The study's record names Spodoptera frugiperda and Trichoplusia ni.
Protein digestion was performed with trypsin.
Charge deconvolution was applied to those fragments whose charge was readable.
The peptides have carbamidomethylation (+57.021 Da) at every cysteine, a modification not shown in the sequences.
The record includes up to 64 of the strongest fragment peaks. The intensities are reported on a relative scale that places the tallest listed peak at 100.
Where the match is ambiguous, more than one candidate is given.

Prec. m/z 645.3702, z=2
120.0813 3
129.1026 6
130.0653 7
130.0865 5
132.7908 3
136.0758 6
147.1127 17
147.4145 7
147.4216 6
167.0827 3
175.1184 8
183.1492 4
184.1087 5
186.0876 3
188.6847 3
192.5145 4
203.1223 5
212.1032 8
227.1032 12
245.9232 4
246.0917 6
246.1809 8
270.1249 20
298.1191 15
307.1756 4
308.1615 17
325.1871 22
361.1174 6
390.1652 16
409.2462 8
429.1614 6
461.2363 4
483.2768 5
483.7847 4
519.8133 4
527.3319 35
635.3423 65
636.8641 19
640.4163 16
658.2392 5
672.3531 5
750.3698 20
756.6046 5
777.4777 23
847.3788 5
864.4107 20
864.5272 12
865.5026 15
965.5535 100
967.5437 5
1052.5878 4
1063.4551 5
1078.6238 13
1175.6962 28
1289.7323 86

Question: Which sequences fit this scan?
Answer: NPITSHLPVGVR
Chance of being right: 99%
Not ruled out: none close

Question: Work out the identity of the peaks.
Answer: 175.1184 -> y1, 184.1087 -> a2, 212.1032 -> b2, 307.1756 -> b3-18, 308.1615 -> b3-17, 325.1871 -> b3, 483.2768 -> y9^2, 527.3319 -> y5, 636.8641 -> precursor-17^2, 640.4163 -> y6, 777.4777 -> y7, 965.5535 -> y9, 1078.6238 -> y10, 1175.6962 -> y11, 1289.7323 -> precursor

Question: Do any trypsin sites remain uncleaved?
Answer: No site was missed.

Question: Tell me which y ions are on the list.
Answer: y1, y5, y6, y7, y9, y10 and y11.

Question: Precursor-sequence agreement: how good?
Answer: +0.5 ppm, based on a calculated m/z of 645.3699.